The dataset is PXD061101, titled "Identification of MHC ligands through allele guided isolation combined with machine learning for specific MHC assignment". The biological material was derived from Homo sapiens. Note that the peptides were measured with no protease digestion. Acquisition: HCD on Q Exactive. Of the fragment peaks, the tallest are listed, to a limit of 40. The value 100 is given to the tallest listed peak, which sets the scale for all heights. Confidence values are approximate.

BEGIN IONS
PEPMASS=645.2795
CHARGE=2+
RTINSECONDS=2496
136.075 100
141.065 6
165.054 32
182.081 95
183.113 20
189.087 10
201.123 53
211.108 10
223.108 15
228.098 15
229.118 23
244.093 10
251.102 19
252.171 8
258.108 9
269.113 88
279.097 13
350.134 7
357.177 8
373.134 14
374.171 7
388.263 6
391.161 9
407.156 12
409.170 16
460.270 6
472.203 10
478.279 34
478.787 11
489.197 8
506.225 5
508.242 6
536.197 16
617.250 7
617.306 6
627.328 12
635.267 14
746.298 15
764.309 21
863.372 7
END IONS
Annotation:
182.081 → y_1
269.113 → y_2
229.118 → b_2
635.267 → b_5
764.309 → b_6
863.372 → b_7
251.102 → y_2-H2O
409.170 → y_4-H2O
508.242 → y_5-H2O
211.108 → b_2-H2O
374.171 → b_3-H2O
489.197 → b_4-H2O
746.298 → b_6-H2O
201.123 → a_2
189.087 → internal TS
244.093 → internal DQ
258.108 → internal QE
279.097 → internal YD
357.177 → internal QEV
373.134 → internal DQE
407.156 → internal YDQ
472.203 → internal DQEV
506.225 → internal VYDQ
536.197 → internal YDQE
136.075 → immonium Y
Proposed peptides:
1. EVYDQEVGTSY	99%
Modifications: none
Monoisotopic mass: 1288.5459 Da
Precursor error: -1.1 ppm
Backbone bonds with an ion: 6 of 10
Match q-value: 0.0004
Taxon: Homo sapiens
Order not shown by the fragments: E1-V2, Y3-Q5, G8-T9